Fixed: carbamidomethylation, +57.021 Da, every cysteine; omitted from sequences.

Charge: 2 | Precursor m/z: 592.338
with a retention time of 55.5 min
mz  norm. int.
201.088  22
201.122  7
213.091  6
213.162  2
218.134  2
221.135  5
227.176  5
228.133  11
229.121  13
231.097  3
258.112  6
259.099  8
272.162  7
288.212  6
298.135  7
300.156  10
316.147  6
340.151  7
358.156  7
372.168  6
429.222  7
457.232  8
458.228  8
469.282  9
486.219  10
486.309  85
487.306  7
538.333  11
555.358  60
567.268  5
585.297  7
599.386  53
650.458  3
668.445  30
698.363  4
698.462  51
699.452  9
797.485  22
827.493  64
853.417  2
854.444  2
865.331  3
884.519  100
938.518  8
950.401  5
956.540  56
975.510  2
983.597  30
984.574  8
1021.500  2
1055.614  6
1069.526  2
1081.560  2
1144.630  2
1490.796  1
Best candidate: GAVEEVLPTLR
How sure: very high
Runners-up: none close
Mods: none; Molecular formula: C52H90N14O17; Matched intensity: 47%; Neutral mass: 1182.661 Da; Residues whose order the peaks leave open: G1-A2, P8-R11
Identified fragments: {"y4": 486.309, "y7": 827.493, "y8": 956.540, "y5": 599.386, "y6": 698.462, "b3": 228.133, "int(AVE)": 300.156, "b5": 486.219, "y4-NH3": 469.282, "int(VEEV)": 457.232, "y8-H2O": 938.518, "b6": 585.297, "y9": 1055.614, "b6-H2O": 567.268, "b7": 698.363}

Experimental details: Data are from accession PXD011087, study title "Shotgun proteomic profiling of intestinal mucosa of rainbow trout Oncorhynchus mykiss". The sample was prepared from Oncorhynchus mykiss. Recorded for this sample: material: posterior intestinal mucosa; treatment: Yersinia ruckeri biotype 2 (A7959-11) bath exposure; time: 3 days post exposure; extract: FASP tryptic digest. Proteolytic enzyme: trypsin. The instrument in this experiment was TripleTOF 5600.